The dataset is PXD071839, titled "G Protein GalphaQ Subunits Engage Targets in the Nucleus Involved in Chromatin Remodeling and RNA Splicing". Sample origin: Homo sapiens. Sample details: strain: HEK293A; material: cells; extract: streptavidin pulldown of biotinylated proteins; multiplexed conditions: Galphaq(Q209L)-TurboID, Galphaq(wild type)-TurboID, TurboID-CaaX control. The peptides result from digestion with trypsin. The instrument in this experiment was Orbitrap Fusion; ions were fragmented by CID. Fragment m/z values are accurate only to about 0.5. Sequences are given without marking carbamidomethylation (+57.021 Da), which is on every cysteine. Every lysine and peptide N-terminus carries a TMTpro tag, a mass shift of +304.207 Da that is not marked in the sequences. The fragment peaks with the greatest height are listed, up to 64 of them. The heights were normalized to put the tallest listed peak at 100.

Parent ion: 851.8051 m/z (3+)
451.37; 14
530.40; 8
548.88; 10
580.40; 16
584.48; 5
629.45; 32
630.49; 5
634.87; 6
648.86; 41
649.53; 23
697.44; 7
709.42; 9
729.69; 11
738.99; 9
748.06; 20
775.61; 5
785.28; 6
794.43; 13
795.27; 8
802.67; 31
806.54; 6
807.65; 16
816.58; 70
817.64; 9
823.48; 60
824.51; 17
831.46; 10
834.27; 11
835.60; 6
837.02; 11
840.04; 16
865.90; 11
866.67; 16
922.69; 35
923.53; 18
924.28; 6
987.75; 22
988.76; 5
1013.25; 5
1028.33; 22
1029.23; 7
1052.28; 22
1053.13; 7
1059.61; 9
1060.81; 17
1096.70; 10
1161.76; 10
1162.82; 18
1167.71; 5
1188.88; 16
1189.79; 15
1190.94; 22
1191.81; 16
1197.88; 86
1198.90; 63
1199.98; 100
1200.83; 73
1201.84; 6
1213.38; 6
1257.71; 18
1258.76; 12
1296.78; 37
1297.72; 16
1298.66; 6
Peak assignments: 451.37: y1; 580.40: y2; 709.42: y3; 823.48: y4; 922.69: y5; 1059.61: y6; 530.40: y6(2+); 1257.71: y8; 629.45: y8(2+); 729.69: y10(2+); 1060.81: y13(2+); 866.67: b2; 1096.70: b4; 548.88: b4(2+); 1167.71: b5; 584.48: b5(2+); 1296.78: b6; 648.86: b6(2+); 697.44: b7(2+); 748.06: b8(2+); 816.58: b9(2+); 865.90: b10(2+); 987.75: b12(2+); 1052.28: b13(2+); 806.54: y4-NH3; 835.60: y12-H2O(2+); 738.99: b8-H2O(2+); 807.65: b9-H2O(2+); 824.51: y4 13C; 923.53: y5 13C; 1258.76: y8 13C; 1297.72: b6 13C
Interpretation: EKTEAEPTHVNEEK
Certainty: confident
Precursor mass error: +1.2 ppm
Matched intensity: 49%
Bond coverage: 12 of 13
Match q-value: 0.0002
Protein: A-kinase anchor protein 12 (AKAP12, Q02952)
Taxon: Homo sapiens
Order taken from the database: T3-E4